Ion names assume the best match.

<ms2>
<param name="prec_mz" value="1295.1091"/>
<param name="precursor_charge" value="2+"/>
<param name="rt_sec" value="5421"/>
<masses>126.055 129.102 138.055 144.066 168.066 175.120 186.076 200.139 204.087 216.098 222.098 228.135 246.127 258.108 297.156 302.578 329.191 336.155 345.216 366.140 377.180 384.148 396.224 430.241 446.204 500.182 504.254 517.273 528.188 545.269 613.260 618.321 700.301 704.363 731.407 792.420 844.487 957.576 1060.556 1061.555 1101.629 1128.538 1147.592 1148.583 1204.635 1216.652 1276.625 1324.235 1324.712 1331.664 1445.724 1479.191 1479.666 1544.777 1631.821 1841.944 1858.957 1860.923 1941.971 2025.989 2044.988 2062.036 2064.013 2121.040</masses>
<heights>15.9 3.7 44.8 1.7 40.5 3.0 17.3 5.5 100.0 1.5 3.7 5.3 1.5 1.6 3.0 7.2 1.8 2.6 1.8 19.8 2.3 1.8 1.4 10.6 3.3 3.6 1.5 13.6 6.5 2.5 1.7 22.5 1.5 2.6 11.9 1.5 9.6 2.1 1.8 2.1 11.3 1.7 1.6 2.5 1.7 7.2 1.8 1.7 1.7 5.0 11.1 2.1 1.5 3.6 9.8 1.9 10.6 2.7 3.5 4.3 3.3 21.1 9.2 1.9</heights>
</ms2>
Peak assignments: HexNAc oxonium (204.087), HexNAc fragment oxonium (138.055), HexNAc-2H2O oxonium (168.066), y(6) (618.321), Y1 (2062.036), HexHexNAc oxonium (366.140), HexNAc-H2O oxonium (186.076), y(5) (517.273), y(7) (731.407), y(11) (1101.629), y(14) (1445.724), y(4) (430.241), Y0 (1858.957), y(16) (1631.821), y(8) (844.487), y(12) (1216.652), Hex2HexNAc oxonium (528.188), a(2) (200.139), b(2) (228.135), y(13) (1331.664), y(15) (1544.777), y(1) (175.120), b(3)-18 (297.156), y(9) (957.576), HexNAc fragment oxonium (144.066), b(4)-18 (396.224)
Top hit: N[+730.2644]ISVNDDGSILITSPTGR
Assignment confidence: highly likely, 90%
Error: -1.5 ppm | Intensity explained: 78% | Backbone bonds with an ion: 13 of 17 | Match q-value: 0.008 | Precursor neutral mass: 2588.204 Da

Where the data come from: Taxonomy: Tenebrio molitor. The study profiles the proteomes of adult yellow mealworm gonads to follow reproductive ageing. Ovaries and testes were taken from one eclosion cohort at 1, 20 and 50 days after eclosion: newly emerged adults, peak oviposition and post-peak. Conditions of this sample: material: ovary; time: 1 days post-eclosion. The proteins were cleaved with trypsin. Note that the data were acquired on Q Exactive HF with HCD fragmentation.